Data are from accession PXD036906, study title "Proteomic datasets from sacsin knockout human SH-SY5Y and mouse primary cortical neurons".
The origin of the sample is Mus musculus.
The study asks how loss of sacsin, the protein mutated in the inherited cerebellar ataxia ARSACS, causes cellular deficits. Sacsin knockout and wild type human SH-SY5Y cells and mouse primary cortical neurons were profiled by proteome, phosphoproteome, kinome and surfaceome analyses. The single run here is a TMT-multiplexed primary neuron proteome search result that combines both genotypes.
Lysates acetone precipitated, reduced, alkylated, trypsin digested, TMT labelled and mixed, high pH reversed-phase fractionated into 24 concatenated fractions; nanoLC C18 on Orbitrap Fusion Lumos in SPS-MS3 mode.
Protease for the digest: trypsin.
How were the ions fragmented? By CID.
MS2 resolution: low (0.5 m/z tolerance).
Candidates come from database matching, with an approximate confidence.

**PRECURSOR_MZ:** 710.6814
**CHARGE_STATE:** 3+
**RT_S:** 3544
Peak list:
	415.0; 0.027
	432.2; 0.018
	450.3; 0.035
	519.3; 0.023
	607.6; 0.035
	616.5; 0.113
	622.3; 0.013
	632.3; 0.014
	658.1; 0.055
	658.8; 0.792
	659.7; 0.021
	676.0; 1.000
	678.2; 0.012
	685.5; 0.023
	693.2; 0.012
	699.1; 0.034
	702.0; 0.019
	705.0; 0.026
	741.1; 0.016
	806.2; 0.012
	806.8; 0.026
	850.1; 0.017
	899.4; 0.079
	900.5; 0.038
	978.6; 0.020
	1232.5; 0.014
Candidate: (tmt)-GSYYAGAPSGQTELSQER (0.60); alternatively other (0.40)
Peak annotations:
  450.3 b(7)++
  616.5 y(11)++
  632.3 y(5)+
  685.5 b(12)++
  705.0 prec-H2O+++
  899.4 b(7)+
  900.5 b(7)+ isotope